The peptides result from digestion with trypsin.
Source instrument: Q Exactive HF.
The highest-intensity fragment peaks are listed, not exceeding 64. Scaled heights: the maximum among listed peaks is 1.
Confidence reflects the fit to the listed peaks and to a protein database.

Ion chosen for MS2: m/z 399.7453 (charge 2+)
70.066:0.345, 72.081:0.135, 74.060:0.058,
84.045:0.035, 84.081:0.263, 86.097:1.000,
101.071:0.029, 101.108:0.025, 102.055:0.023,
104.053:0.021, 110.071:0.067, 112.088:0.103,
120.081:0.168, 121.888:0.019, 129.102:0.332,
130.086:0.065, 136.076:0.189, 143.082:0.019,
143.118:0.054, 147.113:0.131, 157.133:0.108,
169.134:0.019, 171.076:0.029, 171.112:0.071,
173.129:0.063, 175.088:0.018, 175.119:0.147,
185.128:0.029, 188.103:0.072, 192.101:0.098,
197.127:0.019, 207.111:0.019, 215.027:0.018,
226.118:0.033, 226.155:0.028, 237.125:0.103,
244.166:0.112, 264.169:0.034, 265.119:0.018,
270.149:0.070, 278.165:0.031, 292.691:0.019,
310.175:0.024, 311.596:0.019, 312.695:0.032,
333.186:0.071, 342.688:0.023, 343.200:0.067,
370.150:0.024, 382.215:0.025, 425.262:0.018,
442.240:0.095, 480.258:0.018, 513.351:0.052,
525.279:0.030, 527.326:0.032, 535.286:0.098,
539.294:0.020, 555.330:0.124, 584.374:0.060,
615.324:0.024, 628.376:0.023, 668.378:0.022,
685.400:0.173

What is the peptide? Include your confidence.
LGDRLPK (98%)

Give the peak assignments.
- imm. L/I, 86.097
- imm. P, 70.066
- y1-H2O, 129.102
- imm. K-NH3, 84.081
- y6, 685.400
- y1, 147.113
- b5, 555.330
- y2, 244.166
- imm. R-NH3, 112.088
- b4, 442.240
- b2, 171.112
- y6++, 343.200
- y1-NH3, 130.086
- a2, 143.118
- y4, 513.351
- a5, 527.326
- b5++, 278.165
- y2-H2O, 226.155
- imm. K, 101.108
- y5, 628.376
- y6-NH3, 668.378

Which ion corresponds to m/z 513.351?
Assignment for m/z 513.351: y4, i.e. the last 4 residues (RLPK), charge 1+.